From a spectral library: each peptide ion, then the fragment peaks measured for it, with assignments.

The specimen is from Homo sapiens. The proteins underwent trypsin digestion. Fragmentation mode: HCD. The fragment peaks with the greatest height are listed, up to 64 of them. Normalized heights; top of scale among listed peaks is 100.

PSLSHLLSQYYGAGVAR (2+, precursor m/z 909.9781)
125.086	19	?
126.055	36	?
128.689	15	?
129.102	100	?
130.050	16	?
130.065	36	?
130.086	20	?
132.081	15	?
133.043	17	?
136.075	24	immonium Y
138.055	76	?
141.959	18	?
143.118	20	?
147.112	26	?
148.206	16	?
157.096	18	a(2)+
158.092	18	y(1)-NH3+
159.091	16	?
160.042	18	?
167.092	19	?
173.128	38	?
175.119	59	y(1)+
185.092	40	b(2)+
201.123	25	?
204.086	21	?
204.310	19	?
209.852	23	?
225.098	27	?
271.530	18	?
302.487	27	?
302.505	26	?
345.224	18	y(3)+
356.347	21	?
494.269	19	a(5)+
522.268	50	b(5)+
525.834	17	?
607.352	19	a(6)+
635.351	45	b(6)+
700.035	21	?
856.426	21	y(8)+
984.487	20	y(9)+
1071.523	73	y(10)+
1184.601	63	y(11)+
1297.683	47	y(12)+
1538.642	19	?
1645.808	20	?
1683.273	22	?
1708.079	18	?
ID confidence: 0.99